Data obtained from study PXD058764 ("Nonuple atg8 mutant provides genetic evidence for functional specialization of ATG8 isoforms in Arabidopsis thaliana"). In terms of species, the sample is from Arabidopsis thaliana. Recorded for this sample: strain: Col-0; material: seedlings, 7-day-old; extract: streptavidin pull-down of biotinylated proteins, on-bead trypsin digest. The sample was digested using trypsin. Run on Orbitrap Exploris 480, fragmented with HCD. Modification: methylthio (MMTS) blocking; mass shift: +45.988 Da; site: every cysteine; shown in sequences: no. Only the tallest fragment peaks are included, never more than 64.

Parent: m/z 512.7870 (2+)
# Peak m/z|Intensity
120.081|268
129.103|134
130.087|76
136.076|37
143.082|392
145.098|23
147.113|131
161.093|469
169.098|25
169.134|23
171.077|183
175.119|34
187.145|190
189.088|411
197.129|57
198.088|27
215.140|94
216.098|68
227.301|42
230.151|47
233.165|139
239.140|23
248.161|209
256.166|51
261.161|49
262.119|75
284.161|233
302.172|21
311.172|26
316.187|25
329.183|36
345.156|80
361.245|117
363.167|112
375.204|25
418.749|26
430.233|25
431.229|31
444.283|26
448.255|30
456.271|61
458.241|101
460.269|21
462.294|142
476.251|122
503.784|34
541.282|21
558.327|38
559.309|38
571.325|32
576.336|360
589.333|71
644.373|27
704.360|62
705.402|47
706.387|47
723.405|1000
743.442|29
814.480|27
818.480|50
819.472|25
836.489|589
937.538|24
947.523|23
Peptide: STLFNTLTK (prob. 0.99)
Modifications: none
Chemical formula: C46H77N11O15
Error: -0.6 ppm
Bond coverage: 8 of 8
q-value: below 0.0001
Species: Arabidopsis thaliana
Order not shown by the fragments: none
Assignments: 120.081 F immonium, 129.103 y1-H2O, 130.087 y1-NH3, 147.113 y1, 161.093 a2, 171.077 b2-H2O, 187.145 TL-CO internal, 189.088 b2, 197.129 TL-H2O internal, 198.088 NT-H2O internal, 215.140 TL internal, 216.098 NT internal, 230.151 y2-H2O, 233.165 LF-CO internal, 248.161 y2, 261.161 LF internal, 262.119 FN internal, 284.161 b3-H2O, 302.172 b3, 311.172 NTL-H2O internal, 316.187 TLT internal, 329.183 NTL internal, 345.156 FNT-H2O internal, 361.245 y3, 363.167 FNT internal, 375.204 LFN internal, 418.749 y7++, 430.233 NTLT internal, 431.229 b4-H2O, 444.283 y4-H2O, 460.269 y8-H2O++, 462.294 y4, 476.251 TLFN internal, 503.784 prec-H2O++, 558.327 y5-H2O, 559.309 y5-NH3, 576.336 y5, 723.405 y6, 818.480 y7-H2O, 836.489 y7, 937.538 y8